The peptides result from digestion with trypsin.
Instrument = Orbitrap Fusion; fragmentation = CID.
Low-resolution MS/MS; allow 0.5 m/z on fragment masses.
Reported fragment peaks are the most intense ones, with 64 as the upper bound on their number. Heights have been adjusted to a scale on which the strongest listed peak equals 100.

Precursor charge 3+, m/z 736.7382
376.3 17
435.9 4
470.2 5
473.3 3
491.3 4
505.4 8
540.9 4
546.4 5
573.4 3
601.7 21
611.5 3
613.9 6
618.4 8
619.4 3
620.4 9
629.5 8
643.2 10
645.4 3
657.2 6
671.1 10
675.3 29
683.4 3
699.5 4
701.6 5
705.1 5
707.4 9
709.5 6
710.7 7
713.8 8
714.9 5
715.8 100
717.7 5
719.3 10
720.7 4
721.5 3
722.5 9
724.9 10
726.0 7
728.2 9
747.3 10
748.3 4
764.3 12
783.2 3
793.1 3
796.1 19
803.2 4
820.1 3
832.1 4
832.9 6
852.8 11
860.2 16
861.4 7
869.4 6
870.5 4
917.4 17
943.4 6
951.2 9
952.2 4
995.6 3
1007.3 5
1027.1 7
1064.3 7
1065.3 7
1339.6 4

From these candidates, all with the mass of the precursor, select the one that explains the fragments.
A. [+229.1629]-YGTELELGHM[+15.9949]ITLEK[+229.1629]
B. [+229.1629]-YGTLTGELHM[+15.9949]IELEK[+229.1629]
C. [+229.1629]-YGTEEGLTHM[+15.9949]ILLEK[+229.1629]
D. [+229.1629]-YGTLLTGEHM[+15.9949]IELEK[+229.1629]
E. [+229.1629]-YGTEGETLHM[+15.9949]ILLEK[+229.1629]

Option B, [+229.1629]-YGTLTGELHM[+15.9949]IELEK[+229.1629].

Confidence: confident, 99%
Peak identities:
376.3	y1+
505.4	y2+
618.4	y3+
747.3	y4+
860.2	y5+
1007.3	y6+
629.5	y8++
951.2	b7+
601.7	b9++
675.3	b10++
796.1	b12++
852.8	b13++
917.4	b14++
620.4	y8-H2O++
713.8	y10-NH3++ or y10-H2O++
722.5	y10++ or b11-H2O++
764.3	y11-NH3++ or y11-H2O++
619.4	y3+ 13C
748.3	y4+ 13C
861.4	y5+ 13C
952.2	b7+ 13C